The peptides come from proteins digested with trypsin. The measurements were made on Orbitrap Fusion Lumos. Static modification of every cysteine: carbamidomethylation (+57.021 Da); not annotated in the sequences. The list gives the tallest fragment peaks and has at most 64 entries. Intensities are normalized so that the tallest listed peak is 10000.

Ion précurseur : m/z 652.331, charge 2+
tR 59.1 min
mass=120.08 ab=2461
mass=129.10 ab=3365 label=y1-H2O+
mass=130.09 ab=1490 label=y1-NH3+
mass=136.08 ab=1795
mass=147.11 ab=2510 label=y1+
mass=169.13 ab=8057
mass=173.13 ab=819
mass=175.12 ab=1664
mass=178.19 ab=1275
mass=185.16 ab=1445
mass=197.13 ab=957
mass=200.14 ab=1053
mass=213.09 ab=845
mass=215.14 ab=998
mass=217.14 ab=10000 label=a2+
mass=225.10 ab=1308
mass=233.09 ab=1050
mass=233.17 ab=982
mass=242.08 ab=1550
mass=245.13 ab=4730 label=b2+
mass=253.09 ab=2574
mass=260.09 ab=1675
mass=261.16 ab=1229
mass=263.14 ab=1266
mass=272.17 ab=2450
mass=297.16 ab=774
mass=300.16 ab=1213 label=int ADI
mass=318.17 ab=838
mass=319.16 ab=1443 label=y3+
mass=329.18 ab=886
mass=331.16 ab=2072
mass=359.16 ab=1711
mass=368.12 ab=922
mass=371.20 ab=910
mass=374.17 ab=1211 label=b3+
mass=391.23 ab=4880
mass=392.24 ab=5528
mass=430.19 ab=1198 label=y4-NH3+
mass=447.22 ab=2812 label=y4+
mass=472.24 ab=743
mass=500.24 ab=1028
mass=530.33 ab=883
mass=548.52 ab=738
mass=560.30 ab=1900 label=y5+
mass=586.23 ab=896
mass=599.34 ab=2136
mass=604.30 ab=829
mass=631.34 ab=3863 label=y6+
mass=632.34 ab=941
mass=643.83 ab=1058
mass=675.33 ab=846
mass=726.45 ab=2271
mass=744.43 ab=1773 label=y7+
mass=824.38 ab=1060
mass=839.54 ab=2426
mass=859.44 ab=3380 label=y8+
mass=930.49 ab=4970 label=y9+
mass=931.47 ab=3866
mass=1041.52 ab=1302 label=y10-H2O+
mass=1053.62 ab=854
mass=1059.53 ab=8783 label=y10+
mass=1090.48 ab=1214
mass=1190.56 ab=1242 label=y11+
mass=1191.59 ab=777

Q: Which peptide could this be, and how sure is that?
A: {"LMEADIAIQGDK": "almost certain, 99%"}